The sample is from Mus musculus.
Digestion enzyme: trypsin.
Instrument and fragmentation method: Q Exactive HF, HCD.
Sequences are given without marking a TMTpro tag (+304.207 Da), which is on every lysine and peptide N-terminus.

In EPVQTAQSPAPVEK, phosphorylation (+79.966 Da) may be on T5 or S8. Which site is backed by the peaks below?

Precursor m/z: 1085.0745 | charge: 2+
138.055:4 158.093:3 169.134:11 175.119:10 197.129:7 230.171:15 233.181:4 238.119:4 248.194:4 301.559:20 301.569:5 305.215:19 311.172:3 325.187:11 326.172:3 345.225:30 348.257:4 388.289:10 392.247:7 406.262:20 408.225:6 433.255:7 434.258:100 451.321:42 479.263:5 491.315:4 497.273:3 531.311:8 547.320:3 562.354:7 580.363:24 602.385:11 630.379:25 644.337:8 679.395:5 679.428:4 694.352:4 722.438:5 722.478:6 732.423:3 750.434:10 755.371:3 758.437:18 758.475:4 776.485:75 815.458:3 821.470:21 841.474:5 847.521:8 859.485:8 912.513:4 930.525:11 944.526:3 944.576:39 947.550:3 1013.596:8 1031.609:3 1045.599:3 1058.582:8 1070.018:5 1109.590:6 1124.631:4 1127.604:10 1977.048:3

Site = S8; peptide = EPVQTAQS(+79.97)PAPVEK. When tested against b5 at 859.485, b6 at 930.525 and b7 at 1058.582, the placement at S8 holds and the placement at T5 does not.

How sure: 99%
Fragment assignments:
434.258  b1
776.485  y4
451.321  y1
944.576  y6
630.379  b3
580.363  y2
406.262  a1
305.215  cleaved tag
758.437  b4
930.525  b6
169.134  internal PV-CO
602.385  a3
325.187  internal PVQ
1127.604  b8-H3PO4
859.485  b5
1058.582  b7
1013.596  y7-H3PO4
531.311  b2
847.521  y5
197.129  internal PV
562.354  y2-H2O
841.474  b5-H2O
912.513  b6-H2O
758.475  y4-H2O
679.428  y3
326.172  internal PVE
497.273  internal PVQTA